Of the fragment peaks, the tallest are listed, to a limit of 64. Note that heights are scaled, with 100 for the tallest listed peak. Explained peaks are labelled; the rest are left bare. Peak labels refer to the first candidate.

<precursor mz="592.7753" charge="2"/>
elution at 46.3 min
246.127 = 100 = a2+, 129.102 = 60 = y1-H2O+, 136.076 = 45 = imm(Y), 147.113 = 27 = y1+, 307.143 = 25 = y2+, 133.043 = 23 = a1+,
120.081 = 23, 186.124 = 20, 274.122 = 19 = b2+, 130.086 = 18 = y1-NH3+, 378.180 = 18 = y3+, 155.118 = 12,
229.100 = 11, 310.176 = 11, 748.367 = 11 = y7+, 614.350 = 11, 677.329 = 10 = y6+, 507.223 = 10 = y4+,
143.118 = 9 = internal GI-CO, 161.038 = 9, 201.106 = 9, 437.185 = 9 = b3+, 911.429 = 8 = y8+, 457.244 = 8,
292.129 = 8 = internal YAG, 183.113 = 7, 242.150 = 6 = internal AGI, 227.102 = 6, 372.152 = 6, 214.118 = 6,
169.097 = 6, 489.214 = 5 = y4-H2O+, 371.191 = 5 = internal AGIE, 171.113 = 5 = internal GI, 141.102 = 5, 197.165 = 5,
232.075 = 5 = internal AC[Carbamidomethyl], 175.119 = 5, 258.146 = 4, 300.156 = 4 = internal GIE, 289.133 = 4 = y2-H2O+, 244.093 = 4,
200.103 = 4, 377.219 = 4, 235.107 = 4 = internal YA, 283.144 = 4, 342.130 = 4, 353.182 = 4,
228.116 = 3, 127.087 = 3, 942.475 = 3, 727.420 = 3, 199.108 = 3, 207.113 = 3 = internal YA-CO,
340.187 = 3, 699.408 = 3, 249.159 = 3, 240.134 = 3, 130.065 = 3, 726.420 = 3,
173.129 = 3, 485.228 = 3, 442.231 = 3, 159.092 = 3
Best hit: C[Carbamidomethyl]LYAGIEAC[Carbamidomethyl]K, probability 99%
Mods: carbamidomethylation on C1 and carbamidomethylation on C9; Elemental formula: C50H81N13O16S2; Calculated mass: 1183.5366 Da; Precursor mass error: -0.4 ppm; Bond coverage: 7 of 9; Source protein: Methionine aminopeptidase (map, Q73LX9); Residues: 128-137; Observed mass: 1183.536 Da

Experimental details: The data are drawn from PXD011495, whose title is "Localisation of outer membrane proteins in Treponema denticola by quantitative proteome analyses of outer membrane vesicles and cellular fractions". Organism: Treponema denticola ATCC 35405. Sample conditions: strain: ATCC 35405. Enzymatic digestion was performed using trypsin. Measured on Q Exactive.